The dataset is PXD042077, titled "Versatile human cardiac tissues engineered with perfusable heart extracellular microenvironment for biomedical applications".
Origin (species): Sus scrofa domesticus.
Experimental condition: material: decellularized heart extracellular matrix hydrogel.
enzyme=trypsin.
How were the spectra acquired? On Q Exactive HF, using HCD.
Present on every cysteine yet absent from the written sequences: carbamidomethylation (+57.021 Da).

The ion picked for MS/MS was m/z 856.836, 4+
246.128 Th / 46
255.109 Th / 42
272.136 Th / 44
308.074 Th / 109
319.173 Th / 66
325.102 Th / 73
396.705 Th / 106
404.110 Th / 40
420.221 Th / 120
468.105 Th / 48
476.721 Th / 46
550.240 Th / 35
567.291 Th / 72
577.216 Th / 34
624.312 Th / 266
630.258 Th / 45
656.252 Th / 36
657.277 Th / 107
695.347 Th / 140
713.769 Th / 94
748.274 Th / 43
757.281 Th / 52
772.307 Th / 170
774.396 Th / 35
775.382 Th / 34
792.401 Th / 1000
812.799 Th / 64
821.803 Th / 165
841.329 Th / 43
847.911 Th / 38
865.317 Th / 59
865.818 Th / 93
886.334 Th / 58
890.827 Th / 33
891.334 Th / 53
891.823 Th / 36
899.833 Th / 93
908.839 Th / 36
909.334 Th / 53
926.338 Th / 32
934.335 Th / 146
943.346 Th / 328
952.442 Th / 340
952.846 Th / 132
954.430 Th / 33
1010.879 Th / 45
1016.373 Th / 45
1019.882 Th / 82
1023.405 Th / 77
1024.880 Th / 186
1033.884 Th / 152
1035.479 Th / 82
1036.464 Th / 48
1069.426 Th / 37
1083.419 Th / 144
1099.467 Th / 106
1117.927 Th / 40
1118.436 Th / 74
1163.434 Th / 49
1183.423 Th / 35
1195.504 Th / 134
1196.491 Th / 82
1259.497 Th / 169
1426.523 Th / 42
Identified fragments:
m/z 319.17: y3
m/z 420.22: y4
m/z 567.29: y5
m/z 624.31: y6
m/z 695.35: y7
m/z 792.40: y8
m/z 396.71: y8²⁺
m/z 476.72: y9²⁺
m/z 1099.47: y10
m/z 550.24: y10²⁺
m/z 1259.50: y11
m/z 630.26: y11²⁺
m/z 272.14: b2
m/z 657.28: b5
m/z 772.31: b6
m/z 1023.41: b9
m/z 656.25: b11²⁺
m/z 1426.52: b12
m/z 713.77: b12²⁺
m/z 757.28: b13²⁺
m/z 821.80: b14²⁺
m/z 865.32: b15²⁺
m/z 577.22: b15³⁺
m/z 908.84: b16²⁺
m/z 1033.88: b18²⁺
m/z 1083.42: b19²⁺
m/z 1163.43: b20²⁺
m/z 934.34: b24³⁺
m/z 774.40: y8-H2O
m/z 775.38: y8-NH3
m/z 1195.50: y11-CH4SO
m/z 255.11: b2-NH3
m/z 748.27: b13-H2O²⁺
m/z 812.80: b14-H2O²⁺
m/z 899.83: b16-H2O²⁺
m/z 943.35: b17-H2O²⁺
m/z 1024.88: b18-H2O²⁺
m/z 308.07: internal CM(ox)
m/z 468.11: internal CM(ox)C
m/z 865.82: b15²⁺ M+1
m/z 909.33: b16²⁺ M+1
Potential peptides:
  DRPCQN(deam)GGHCQDSESSSYVCM(ox)CPAGFTGSR (confidence 0.98)
Elemental formula: C133H202N44O53S5
Theoretical neutral mass: 3423.3067 Da
Share of listed intensity explained: 76%
Bond coverage: 20 of 29
Observed mass: 3423.315 Da
Residues the ladder does not order: D1-R2, P3-Q5, G7-H9, C10-Q11, S17-Y18, G28-R30